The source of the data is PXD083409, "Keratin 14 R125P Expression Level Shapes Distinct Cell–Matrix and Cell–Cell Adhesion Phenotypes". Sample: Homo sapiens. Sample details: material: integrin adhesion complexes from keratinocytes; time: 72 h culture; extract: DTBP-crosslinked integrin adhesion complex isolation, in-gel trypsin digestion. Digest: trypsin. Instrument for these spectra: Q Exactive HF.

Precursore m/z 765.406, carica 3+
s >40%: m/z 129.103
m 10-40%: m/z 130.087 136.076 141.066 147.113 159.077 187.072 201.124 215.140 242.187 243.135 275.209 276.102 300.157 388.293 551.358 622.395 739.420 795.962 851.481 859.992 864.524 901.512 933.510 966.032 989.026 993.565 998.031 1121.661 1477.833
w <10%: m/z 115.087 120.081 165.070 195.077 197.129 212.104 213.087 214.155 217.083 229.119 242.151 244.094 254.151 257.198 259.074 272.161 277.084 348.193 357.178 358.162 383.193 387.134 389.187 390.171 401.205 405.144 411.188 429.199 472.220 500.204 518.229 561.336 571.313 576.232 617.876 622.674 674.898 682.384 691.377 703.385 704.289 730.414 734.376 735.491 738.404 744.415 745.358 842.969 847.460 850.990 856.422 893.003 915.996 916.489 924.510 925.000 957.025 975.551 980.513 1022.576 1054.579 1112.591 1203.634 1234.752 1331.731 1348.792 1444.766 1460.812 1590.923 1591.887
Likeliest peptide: ADLEM[Oxidation]QIENLKEELAYLKK
Reliability: 99%
Other possibilities: none
Calculated monoisotopic mass: 2293.1875 Da
Bonds covered: 16 of 18
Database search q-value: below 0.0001
Source protein: Keratin, type I cytoskeletal 17 (KRT17, Q04695)
Measured neutral mass: 2293.196 Da
Order not fixed by the main ion series: A1-D2, E13-L14
Labelled peaks: [(129.103, "y1-H2O"), (130.087, "y1-NH3"), (136.076, "imm(Y)"), (147.113, "y1"), (159.077, "a2"), (187.072, "b2"), (201.124, "int DL-CO"), (214.155, "int QI-CO"), (215.140, "int LE-CO"), (229.119, "int DL"), (242.151, "int QI"), (242.187, "int LK"), (243.135, "int LE"), (244.094, "int EN"), (257.198, "y2-H2O"), (259.074, "int EM[Oxidation]-H2O"), (272.161, "a3"), (275.209, "y2"), (276.102, "int M[Oxidation]Q"), (277.084, "int EM[Oxidation]"), (300.157, "b3"), (348.193, "int LAY"), (357.178, "int IEN"), (358.162, "int DLE"), (387.134, "int EM[Oxidation]Q-H2O"), (388.293, "y3"), (389.187, "int M[Oxidation]QI"), (390.171, "int LEM[Oxidation]"), (401.205, "a4"), (405.144, "int EM[Oxidation]Q"), (411.188, "b4-H2O"), (429.199, "b4"), (518.229, "int LEM[Oxidation]Q"), (551.358, "y4"), (561.336, "y9 2+"), (576.232, "b5"), (617.876, "y10 2+"), (622.395, "y5"), (674.898, "y11 2+"), (703.385, "y17 3+"), (704.289, "b6"), (730.414, "y12-H2O 2+"), (739.420, "y12 2+"), (795.962, "y13 2+"), (850.990, "y14-H2O 2+"), (851.481, "y14-NH3 2+"), (859.992, "y14 2+"), (864.524, "y7"), (901.512, "y15-CH4SO 2+"), (924.510, "y15-H2O 2+"), (925.000, "y15-NH3 2+"), (933.510, "y15 2+"), (966.032, "y16-CH4SO 2+"), (975.551, "y8-H2O"), (989.026, "y16-H2O 2+"), (993.565, "y8"), (998.031, "y16 2+"), (1022.576, "y17-CH4SO 2+"), (1054.579, "y17 2+"), (1121.661, "y9"), (1234.752, "y10"), (1348.792, "y11"), (1460.812, "y12-NH3"), (1477.833, "y12"), (1590.923, "y13")]